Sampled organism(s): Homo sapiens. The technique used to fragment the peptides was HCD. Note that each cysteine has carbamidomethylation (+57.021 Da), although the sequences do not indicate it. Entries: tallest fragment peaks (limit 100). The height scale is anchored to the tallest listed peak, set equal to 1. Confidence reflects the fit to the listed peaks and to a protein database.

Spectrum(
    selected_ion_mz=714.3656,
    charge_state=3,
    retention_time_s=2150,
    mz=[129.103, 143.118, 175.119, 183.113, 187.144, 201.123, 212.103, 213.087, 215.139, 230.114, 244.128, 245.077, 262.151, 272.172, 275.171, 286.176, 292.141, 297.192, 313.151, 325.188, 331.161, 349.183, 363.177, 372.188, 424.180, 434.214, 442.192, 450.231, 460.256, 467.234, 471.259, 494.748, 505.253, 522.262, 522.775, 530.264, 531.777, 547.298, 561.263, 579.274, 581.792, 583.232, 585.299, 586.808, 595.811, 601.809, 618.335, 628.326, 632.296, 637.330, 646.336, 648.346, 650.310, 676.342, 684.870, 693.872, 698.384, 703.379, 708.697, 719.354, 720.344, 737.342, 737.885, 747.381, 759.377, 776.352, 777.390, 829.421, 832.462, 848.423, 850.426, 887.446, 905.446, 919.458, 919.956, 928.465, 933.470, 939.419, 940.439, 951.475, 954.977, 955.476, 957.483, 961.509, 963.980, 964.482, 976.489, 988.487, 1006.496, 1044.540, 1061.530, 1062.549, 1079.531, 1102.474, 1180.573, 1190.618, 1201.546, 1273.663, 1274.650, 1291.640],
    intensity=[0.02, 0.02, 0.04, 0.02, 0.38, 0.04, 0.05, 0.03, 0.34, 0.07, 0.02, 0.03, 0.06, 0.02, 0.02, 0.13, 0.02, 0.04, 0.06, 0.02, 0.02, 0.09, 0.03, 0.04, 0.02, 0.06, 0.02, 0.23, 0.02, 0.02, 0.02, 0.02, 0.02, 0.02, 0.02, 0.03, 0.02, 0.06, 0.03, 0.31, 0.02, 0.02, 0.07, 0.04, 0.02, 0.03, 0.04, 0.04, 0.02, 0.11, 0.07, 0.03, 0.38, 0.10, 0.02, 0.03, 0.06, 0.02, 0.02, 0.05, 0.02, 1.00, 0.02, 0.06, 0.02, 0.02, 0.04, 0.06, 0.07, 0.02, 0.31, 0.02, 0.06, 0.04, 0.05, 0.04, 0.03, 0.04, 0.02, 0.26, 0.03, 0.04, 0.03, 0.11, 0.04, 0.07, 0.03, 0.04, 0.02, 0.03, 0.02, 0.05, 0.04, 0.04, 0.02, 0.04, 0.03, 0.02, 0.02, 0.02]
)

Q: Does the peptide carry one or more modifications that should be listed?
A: No, none to report.

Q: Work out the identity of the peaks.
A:
175.119	y1
262.151	y2
349.183	y3
450.231	y4
579.274	y5
650.310	y6
737.342	y7
850.426	y8
951.475	y9
1079.531	y10
1180.573	y11
747.381	y14²⁺
928.465	y18²⁺
963.980	y19²⁺
215.139	b2
286.176	b3
648.346	b7
832.462	b9
961.509	b10
1062.549	b11
531.777	b11²⁺
1190.618	b12
595.811	b12²⁺
646.336	b13²⁺
561.263	y5-H2O
632.296	y6-H2O
933.470	y9-H2O
467.234	y9-H2O²⁺
1061.530	y10-H2O
581.792	y11-H2O²⁺
919.458	y18-H2O²⁺
919.956	y18-NH3²⁺
954.977	y19-H2O²⁺
1044.540	b11-H2O
522.775	b11-H2O²⁺
586.808	b12-H2O²⁺
1273.663	b13-H2O
637.330	b13-H2O²⁺
693.872	b14-H2O²⁺
737.885	b15-NH3²⁺
187.144	a2
708.697	precursor-NH3³⁺
183.113	internal LS-H2O
201.123	internal LS
212.103	internal TQ-H2O
230.114	internal TQ
292.141	internal PGH
313.151	internal TQT-H2O
331.161	internal TQT
363.177	internal APGH
434.214	internal PGHAA
547.298	internal PGHAAL
955.476	y19-H2O²⁺+i
964.482	y19²⁺+i

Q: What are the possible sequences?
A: TLAPGHAALETQTLSAETSSR, confident

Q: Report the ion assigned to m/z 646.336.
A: Ion b13²⁺ is the peak at m/z 646.336: the first 13 residues (TLAPGHAALETQT), charge 2+.

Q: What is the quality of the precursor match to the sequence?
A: Expected m/z 714.3660; deviation -0.5 ppm.